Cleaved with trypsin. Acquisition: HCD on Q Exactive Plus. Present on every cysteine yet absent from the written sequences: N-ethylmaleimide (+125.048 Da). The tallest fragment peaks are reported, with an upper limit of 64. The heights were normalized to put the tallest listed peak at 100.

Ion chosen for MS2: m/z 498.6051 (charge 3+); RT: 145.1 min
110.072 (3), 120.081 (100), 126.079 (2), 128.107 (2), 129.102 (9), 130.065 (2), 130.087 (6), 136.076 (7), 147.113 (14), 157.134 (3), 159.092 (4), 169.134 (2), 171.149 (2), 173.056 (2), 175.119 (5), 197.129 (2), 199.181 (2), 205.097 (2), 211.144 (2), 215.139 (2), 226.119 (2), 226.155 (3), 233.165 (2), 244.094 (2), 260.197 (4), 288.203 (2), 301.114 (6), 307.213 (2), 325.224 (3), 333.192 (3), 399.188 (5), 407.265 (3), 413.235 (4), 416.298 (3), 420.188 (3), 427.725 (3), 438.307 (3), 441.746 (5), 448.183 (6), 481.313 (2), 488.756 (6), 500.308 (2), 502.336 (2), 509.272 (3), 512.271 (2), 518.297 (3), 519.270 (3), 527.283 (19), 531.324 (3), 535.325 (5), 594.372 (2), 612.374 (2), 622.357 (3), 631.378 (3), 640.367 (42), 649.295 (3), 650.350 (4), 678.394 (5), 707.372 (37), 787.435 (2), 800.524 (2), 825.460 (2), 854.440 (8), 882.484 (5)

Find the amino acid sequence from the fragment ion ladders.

Precursor m/z 498.6051 at 3+ works out to 1492.793 Da neutral mass.

The y series is read from the C-terminus and starts from water plus a proton (19.018):
y1 147.113: +128.095 = K
y2 260.197: +113.084 = L/I
y3 407.265: +147.068 = F
y4 535.325: +128.060 = Q
y5 650.350: +115.025 = D
y6 707.372: +57.022 = G
y7 854.440: +147.068 = F
Spacing between the final y ion and MH+: 639.36 = an unresolved gap

With a proton (1.007) as the starting point, the b ladder from the N-terminus reads:
b2 226.155: +225.148 = a gap that fits K + P (order open)
b3 325.224: +99.069 = V
b5 527.283: +202.059 = a gap that fits A + M, or D + S (order open)
b6 640.367: +113.084 = L/I
b7 787.435: +147.068 = F

Reading, N- to C-terminus: (225.148 Da)V(202.059 Da)LFGDQFLK (unresolved stretches are given as masses). Each L may be isoleucine.

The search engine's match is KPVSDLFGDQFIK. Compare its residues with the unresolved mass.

225.148: KP, 225.148 by calculation
202.059: SD, 202.059 by calculation
Whole peptide: calculated 1492.793 Da, measured 1492.793.

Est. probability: 0.99
Fragment ions:
120.081,imm. F
129.102,y1-H2O
130.087,y1-NH3
147.113,y1
169.134,internal PV-CO
173.056,internal GD
197.129,internal PV
205.097,internal FG
226.155,b2
244.094,internal DQ
260.197,y2
301.114,internal GDQ
307.213,b3-H2O
325.224,b3
399.188,internal PVSD
407.265,y3
427.725,y7++
448.183,internal FGDQ
509.272,b5-H2O
512.271,internal PVSDL
518.297,y4-NH3
527.283,b5
535.325,y4
612.374,a6
622.357,b6-H2O
640.367,b6
650.350,y5
707.372,y6
787.435,b7
854.440,y7